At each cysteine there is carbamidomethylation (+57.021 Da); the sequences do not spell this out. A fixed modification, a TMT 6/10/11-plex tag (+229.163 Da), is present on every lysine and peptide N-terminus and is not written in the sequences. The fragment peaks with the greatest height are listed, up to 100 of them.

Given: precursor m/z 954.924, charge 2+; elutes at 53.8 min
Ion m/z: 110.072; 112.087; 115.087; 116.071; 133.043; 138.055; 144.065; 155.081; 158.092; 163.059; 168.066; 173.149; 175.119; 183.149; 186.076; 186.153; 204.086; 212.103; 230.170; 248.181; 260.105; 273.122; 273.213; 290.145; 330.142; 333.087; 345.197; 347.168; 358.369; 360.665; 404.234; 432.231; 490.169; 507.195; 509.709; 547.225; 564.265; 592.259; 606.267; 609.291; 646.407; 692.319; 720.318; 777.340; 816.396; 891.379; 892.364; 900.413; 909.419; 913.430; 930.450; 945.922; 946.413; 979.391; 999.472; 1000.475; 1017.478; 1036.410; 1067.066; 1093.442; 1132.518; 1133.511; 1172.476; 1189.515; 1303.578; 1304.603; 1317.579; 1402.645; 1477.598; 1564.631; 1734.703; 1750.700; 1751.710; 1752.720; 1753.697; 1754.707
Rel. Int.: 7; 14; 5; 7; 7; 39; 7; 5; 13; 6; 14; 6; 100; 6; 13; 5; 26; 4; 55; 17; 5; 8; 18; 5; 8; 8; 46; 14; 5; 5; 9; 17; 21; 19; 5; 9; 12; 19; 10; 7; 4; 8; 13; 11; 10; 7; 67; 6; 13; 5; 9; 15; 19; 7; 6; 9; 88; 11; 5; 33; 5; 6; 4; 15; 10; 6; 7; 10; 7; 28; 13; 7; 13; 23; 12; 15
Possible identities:
1) DSCQGDSGGPLVCGDR, 0.99
Chemical formula: C71[13C]4H122N23[15N]O30S2
Calculated mass: 1907.8305 Da
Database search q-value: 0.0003
Precursor neutral mass: 1907.833 Da
Identified fragments:
m/z 175.12: y1
m/z 1017.48: y10
m/z 892.36: b6
m/z 230.17: whole tag
m/z 345.20: b1
m/z 1093.44: b9
m/z 1564.63: y15
m/z 490.17: y4-NH3
m/z 946.41: prec-NH3^2
m/z 507.20: y4
m/z 592.26: b3
m/z 432.23: b2
m/z 1189.52: y12
m/z 945.92: prec-H2O^2
m/z 112.09: immonium R-NH3
m/z 347.17: y3
m/z 1734.70: b15
m/z 158.09: y1-NH3
m/z 720.32: b4
m/z 564.27: a3
m/z 777.34: b5
m/z 1036.41: b8
m/z 1402.65: b12
m/z 1303.58: b11
m/z 816.40: y7
m/z 606.27: y5
m/z 404.23: a2
m/z 930.45: y9
m/z 692.32: a4
m/z 330.14: y3-NH3
m/z 333.09: int(CGD)
m/z 273.12: y2-NH3
m/z 979.39: b7
m/z 1477.60: y14
m/z 1317.58: y13
m/z 133.04: immonium C(cam)
m/z 999.47: y10-H2O
m/z 260.11: int(VC)
m/z 1132.52: y11
m/z 155.08: int(GP)
m/z 290.15: y2
m/z 913.43: y9-NH3
m/z 1172.48: b10-H2O
m/z 212.10: int(GGP)

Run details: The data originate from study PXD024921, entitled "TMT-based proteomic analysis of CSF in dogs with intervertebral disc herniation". Sample source (organism): Canis lupus familiaris. The sample: material: cerebrospinal fluid; multiplexed groups: intervertebral disc herniation and healthy control, with pooled internal standard. The digest was prepared with trypsin. Analysis was carried out on Q Exactive Plus.